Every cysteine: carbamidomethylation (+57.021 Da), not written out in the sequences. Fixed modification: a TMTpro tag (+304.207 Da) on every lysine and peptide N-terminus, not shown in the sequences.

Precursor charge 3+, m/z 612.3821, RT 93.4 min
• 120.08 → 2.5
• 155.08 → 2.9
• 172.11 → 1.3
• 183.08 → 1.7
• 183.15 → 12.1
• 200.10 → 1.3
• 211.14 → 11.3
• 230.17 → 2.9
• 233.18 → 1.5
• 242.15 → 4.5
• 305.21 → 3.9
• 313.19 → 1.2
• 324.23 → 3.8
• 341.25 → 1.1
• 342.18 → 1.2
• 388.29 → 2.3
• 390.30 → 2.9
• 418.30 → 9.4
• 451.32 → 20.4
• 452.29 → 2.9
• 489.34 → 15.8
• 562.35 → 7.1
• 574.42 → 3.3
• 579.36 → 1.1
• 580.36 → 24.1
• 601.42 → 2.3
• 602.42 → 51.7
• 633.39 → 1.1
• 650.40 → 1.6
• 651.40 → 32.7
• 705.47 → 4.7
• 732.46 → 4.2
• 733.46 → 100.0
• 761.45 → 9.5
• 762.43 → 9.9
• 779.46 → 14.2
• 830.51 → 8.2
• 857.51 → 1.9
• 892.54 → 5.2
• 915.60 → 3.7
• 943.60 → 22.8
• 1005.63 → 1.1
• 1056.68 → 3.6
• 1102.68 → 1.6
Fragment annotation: internal-QA-CO = 172.11 | internal-PL-CO = 183.15 | internal-QA = 200.10 | internal-PL = 211.14 | internal-LQ = 242.15 | intact tag = 305.21 | internal-LQA = 313.19 | internal-PLL = 324.23 | internal-LMP = 342.18 | a1 = 390.30 | b1 = 418.30 | y1 = 451.32 | internal-PLLQ = 452.29 | b2 = 489.34 | y2-H2O = 562.35 | a3 = 574.42 | y2 = 580.36 | b3 = 602.42 | y3-H2O = 633.39 | y3 = 651.40 | a4 = 705.47 | b4 = 733.46 | y4-H2O = 761.45 | y4-NH3 = 762.43 | y4 = 779.46 | b5 = 830.51 | y5 = 892.54 | a6 = 915.60 | b6 = 943.60 | y6 = 1005.63 | b7 = 1056.68 | y7 = 1102.68
Peptide: IALMPLLQAEK
Confidence: 99%
Modified residues: only the fixed ones
Theoretical neutral mass: 1834.1247 Da
Error: -0.1 ppm
Bonds covered: 10 of 10
Precursor neutral mass: 1834.124 Da
Stretches of unproven order: none

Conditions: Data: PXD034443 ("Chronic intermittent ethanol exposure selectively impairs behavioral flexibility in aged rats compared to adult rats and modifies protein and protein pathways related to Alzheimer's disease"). The sample comes from Rattus norvegicus. The enzyme used for digestion was trypsin. Instrument used: Q Exactive HF.